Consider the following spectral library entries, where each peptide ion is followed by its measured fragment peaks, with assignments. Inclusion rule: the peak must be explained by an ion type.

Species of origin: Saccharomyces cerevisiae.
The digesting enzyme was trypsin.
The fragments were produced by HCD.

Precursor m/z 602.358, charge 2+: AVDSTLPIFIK
120.081 443 imm F
129.103 240 y1-H2O
130.087 89 y1-NH3
143.118 999 a2
147.113 186 y1
171.113 309 b2
258.147 48 a3
260.198 78 y2
286.144 80 b3
358.214 185 internal PIF
407.267 164 y3
456.212 46 b5-H2O
471.300 97 internal LPIF
474.222 46 b5
617.404 410 y5
730.493 96 y6
831.544 57 y7
918.570 98 y8
1033.597 252 y9
Confidence: 0.99

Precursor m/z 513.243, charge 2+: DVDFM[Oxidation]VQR
101.071 255 imm Q
120.081 597 imm F
175.119 275 y1
187.108 999 a2
215.104 148 b2
303.181 77 y2
330.129 56 b3
485.286 120 y4-CH4SO
549.283 128 y4
632.358 139 y5-CH4SO
696.356 97 y5
747.382 478 y6-CH4SO
811.377 273 y6
Confidence: 0.99

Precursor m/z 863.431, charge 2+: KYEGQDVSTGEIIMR
136.077 200 imm Y
175.120 301 y1
292.165 158 b2
306.161 121 y2
403.201 188 b3-H2O
532.325 158 y4
718.385 141 y6
721.325 386 b6
854.438 217 p-H2O(2+)
854.922 211 p-NH3(2+)
906.478 999 y8
1005.551 606 y9
1120.584 512 y10
1305.646 615 y12
1434.683 638 y13
Confidence: 0.99

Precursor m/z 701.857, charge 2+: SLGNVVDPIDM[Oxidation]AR
173.130 456 a2
175.121 360 y1
201.125 359 b2
258.146 188 b3
271.142 211 internal GNV
471.260 225 b5
654.363 708 y6-CH4SO
718.360 999 y6
769.395 224 y7-CH4SO
833.393 358 y7
868.461 330 y8-CH4SO
932.457 406 y8
Confidence: 0.99

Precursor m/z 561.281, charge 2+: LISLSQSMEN
101.071 124 imm Q
102.056 184 imm E
104.053 234 imm M
133.061 999 y1
199.181 466 a2
227.176 182 b2
244.094 432 y2-H2O
262.104 91 y2
285.119 67 internal SQS-H2O
296.199 126 b3-H2O
303.132 66 internal SQS
314.207 128 b3
348.125 76 internal SME
711.405 77 b7-H2O
729.424 54 b7
Confidence: 0.99